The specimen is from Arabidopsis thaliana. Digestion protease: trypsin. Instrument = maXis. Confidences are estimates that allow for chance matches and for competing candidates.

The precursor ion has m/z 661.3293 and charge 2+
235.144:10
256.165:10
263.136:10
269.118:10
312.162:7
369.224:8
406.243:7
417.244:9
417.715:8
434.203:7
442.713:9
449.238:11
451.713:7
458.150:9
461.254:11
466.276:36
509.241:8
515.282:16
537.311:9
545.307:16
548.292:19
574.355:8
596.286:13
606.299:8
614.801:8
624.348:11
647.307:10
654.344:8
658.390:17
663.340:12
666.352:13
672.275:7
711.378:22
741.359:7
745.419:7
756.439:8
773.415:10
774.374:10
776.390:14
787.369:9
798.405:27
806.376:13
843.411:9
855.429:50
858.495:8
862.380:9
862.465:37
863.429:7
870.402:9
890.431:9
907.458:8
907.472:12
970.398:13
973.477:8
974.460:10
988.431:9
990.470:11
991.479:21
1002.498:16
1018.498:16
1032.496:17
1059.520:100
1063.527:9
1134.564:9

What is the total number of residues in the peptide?
13 amino acid residues.

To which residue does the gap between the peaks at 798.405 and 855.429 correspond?
That is a gap of 57.024, so it matches glycine (G) (residue mass 57.021).

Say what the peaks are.
y3 +PPR = 369.224, y4 +P = 466.276, y5 +A = 537.311, y6 +S = 624.348, y7 +S = 711.378, y8 +S = 798.405, y9 +G = 855.429, y10 +F = 1002.498, y11 +G = 1059.520, b2 +YV = 263.136, a2 = 235.144

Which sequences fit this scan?
YVGFGSSSAPPPR 0.99

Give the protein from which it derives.
Probable ADP-ribosylation factor GTPase-activating protein AGD6 (AGD6, Q9M354), residues 231 to 243 (shared; other genes: 4).

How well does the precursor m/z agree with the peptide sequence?
Error -1.7 ppm vs. calculated m/z 661.3304.